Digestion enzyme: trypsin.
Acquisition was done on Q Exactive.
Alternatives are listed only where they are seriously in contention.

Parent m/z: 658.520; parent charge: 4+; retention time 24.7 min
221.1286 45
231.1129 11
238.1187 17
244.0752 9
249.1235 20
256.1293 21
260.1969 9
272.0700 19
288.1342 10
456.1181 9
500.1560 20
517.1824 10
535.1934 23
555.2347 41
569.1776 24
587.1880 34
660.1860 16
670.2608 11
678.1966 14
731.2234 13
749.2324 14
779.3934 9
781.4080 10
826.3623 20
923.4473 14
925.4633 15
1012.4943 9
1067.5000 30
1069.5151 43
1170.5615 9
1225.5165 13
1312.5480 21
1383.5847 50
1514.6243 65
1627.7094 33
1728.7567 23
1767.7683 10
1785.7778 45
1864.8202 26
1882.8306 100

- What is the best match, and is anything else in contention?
  QC[+57.0215]DNC[+57.0215]APGTLMASHFDRDYC[+57.0215]GR
Confidence: confident, 99%
Could also be: none in contention

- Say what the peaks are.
  * 555.23 = y_4
* 670.26 = y_5
* 826.36 = y_6
* 1225.52 = y_9
* 1312.55 = y_10
* 1383.58 = y_11
* 1514.62 = y_12
* 1627.71 = y_13
* 1728.76 = y_14
* 1785.78 = y_15
* 1882.83 = y_16
* 678.20 = b_5
* 749.23 = b_6
* 1767.77 = y_15-H2O
* 1864.82 = y_16-H2O
* 272.07 = b_2-NH3
* 500.16 = b_4-H2O
* 660.19 = b_5-H2O
* 731.22 = b_6-H2O
* 238.12 = PGT-H2O internal
* 256.13 = PGT internal

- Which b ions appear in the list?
  b5 and b6.

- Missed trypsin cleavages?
  Yes, 1: after R17.

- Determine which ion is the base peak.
  The signal at m/z 1882.8306 is annotated y_16: the last 16 residues (PGTLMASHFDRDYCGR), charge 1+.